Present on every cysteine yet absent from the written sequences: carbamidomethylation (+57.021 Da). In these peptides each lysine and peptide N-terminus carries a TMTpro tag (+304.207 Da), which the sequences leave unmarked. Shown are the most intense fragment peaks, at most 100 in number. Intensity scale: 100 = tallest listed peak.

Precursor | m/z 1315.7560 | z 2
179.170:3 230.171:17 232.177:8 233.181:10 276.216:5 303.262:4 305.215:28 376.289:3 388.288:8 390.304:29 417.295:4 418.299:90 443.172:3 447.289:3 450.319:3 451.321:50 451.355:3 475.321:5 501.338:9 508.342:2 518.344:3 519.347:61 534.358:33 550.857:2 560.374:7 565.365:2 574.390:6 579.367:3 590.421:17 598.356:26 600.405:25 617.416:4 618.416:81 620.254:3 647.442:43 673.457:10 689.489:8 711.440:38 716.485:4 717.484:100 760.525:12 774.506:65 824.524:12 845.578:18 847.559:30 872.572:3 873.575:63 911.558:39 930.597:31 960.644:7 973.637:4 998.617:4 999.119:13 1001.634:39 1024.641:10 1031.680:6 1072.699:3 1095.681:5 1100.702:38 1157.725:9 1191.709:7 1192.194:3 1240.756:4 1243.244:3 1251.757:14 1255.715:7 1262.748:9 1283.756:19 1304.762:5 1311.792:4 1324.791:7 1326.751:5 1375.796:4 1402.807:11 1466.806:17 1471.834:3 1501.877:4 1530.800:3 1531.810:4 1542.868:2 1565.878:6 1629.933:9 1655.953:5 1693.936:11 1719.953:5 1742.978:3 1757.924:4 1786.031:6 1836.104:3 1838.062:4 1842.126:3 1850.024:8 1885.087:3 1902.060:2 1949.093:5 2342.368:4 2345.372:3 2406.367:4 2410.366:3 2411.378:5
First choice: ITVVGVGAVGM(ox)ACAISILM(ox)K, probability 0.99
Modifications: oxidation on M11 and oxidation on M19 | Theoretical neutral mass: 2629.4866 Da | Matched intensity: 83% | Backbone bonds with an ion: 19 of 19 | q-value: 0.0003
Peak labels: intact tag 305.22 | a1 390.30 | b1 418.30 | y1 451.32 | b2-H2O 501.34 | b2 519.35 | y2-CH4SO 534.36 | a3 590.42 | y2 598.36 | b3-H2O 600.41 | b3 618.42 | y3-CH4SO 647.44 | a4 689.49 | y3 711.44 | b4 717.48 | y4-CH4SO 760.53 | b5 774.51 | y4 824.52 | a6 845.58 | y5-CH4SO 847.56 | b6 873.58 | y5 911.56 | b7 930.60 | y6-CH4SO 960.64 | a8 973.64 | b8 1001.63 | y6 1024.64 | y7-CH4SO 1031.68 | a9 1072.70 | y7 1095.68 | b9 1100.70 | b10 1157.73 | y8-CH4SO 1191.71 | b11-CH4SO 1240.76 | y8 1255.72 | y9-CH4SO 1262.75 | parent-CH4SO²⁺ 1283.76 | b11 1304.76 | b12-CH4SO 1311.79 | y9 1326.75 | b12 1375.80 | y11-CH4SO 1466.81 | b13-CH4SO 1471.83 | y11 1530.80 | y11 13C 1531.81 | b14-CH4SO 1542.87 | y12-CH4SO 1565.88 | b15-CH4SO 1655.95 | y14-CH4SO 1693.94 | b15 1719.95 | b16-CH4SO 1742.98 | y14 1757.92 | y16-CH4SO 1850.02 | b17-H2O 1902.06 | y17-CH4SO 1949.09

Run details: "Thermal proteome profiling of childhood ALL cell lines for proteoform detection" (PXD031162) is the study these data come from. The biological material was derived from Homo sapiens. The sample: material: cells; health: childhood B cell precursor acute lymphoblastic leukemia; extract: soluble protein after heat treatment; fraction: 57. Protein cleavage by trypsin. Tandem mass spectra were obtained on Q Exactive HF by means of HCD fragmentation.